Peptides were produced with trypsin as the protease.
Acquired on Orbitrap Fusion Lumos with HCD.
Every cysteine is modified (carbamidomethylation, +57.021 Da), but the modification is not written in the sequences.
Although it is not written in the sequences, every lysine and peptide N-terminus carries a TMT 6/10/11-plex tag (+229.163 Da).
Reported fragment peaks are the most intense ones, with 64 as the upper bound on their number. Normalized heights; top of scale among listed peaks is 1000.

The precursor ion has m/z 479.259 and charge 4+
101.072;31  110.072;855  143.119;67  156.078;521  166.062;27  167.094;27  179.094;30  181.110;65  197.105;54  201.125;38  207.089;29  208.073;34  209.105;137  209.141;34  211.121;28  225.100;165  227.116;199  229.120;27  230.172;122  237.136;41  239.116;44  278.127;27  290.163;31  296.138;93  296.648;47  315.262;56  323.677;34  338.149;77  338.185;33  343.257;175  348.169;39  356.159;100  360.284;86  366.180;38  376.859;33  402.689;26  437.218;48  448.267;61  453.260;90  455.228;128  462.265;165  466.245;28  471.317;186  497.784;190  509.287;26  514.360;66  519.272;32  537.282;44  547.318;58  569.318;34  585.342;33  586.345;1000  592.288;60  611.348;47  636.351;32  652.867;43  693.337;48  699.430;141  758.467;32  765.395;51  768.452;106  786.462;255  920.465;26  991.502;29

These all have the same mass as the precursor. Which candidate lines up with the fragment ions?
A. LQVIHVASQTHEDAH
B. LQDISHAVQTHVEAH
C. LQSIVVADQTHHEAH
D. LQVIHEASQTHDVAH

(B)
For the b and y ions, the match counts are 4 for A, 19 for B, 5 for C and 4 for D.

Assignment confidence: high
Ion assignments:
  156.078 y1
  227.116 y2
  356.159 y3
  455.228 y4
  592.288 y5
  296.648 y5++
  693.337 y6
  920.465 y8
  991.502 y9
  376.859 y10+++
  343.257 b1
  471.317 b2
  586.345 b3
  699.430 b4
  786.462 b5
  462.265 b6++
  497.784 b7++
  547.318 b8++
  611.348 b9++
  209.105 y2-H2O
  338.149 y3-H2O
  437.218 y4-H2O
  402.689 y7-NH3++
  569.318 b3-NH3
  768.452 b5-H2O
  453.260 b6-H2O++
  652.867 b10-H2O++
  315.262 a1
  758.467 a5
  197.105 internal-SH-CO
  201.125 internal-IS
  207.089 internal-SH-H2O
  209.141 internal-HV-CO
  211.121 internal-TH-CO
  225.100 internal-SH
  229.120 internal-DI
  237.136 internal-HV
  239.116 internal-TH
  278.127 internal-SHA-H2O
  296.138 internal-SHA
  338.185 internal-ISH
  348.169 internal-HVE-H2O
  366.180 internal-HVE
  466.245 internal-VQTH
  101.072 immonium Q
  110.072 immonium H
  230.172 whole tag